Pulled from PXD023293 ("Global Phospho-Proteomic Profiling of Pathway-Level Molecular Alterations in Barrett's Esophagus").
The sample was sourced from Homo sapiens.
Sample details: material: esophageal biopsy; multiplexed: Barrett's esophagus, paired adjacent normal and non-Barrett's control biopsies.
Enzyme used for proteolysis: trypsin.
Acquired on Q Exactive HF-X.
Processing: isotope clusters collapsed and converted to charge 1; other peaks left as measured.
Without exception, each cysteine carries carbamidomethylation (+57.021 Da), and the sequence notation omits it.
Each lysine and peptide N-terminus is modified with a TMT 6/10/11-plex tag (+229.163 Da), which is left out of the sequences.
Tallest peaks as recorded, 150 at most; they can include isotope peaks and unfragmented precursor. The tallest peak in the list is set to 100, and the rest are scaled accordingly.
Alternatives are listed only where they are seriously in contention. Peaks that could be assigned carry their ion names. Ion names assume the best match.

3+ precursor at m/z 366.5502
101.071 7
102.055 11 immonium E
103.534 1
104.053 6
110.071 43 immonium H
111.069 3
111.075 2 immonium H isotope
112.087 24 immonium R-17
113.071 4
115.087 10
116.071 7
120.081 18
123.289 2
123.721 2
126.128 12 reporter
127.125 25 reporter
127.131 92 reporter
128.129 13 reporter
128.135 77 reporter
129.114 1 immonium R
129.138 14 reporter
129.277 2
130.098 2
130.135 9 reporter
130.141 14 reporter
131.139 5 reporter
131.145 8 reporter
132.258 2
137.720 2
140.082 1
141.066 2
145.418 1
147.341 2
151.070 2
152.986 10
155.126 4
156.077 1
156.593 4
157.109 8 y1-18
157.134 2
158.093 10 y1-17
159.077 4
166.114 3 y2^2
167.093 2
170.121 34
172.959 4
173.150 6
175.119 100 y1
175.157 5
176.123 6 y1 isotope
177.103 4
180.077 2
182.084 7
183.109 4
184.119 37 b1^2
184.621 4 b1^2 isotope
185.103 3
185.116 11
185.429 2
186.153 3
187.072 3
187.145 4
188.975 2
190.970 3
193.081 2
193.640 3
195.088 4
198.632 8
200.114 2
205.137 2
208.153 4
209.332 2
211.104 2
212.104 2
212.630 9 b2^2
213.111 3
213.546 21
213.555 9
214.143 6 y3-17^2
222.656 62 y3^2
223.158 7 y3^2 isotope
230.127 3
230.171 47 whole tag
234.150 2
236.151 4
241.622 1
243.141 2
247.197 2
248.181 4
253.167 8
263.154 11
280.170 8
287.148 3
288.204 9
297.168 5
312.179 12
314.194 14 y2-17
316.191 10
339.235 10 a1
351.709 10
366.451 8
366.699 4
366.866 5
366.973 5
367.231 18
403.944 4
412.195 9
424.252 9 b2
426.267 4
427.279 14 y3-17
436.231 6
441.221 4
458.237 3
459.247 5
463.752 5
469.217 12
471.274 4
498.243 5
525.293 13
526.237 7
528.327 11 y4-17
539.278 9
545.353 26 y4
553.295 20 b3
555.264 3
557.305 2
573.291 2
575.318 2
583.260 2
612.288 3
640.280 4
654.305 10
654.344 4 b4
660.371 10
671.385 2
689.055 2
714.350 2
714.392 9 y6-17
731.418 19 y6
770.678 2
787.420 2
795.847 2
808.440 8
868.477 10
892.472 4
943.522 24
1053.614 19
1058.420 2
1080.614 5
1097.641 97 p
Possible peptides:
1. HGETLRR [0.99]
Mods: only the fixed ones
Calculated mass: 1096.6304 Da
Precursor mass error: -1.5 ppm
Backbone bonds with an ion: 6 of 6
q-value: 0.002
Precursor neutral mass: 1096.629 Da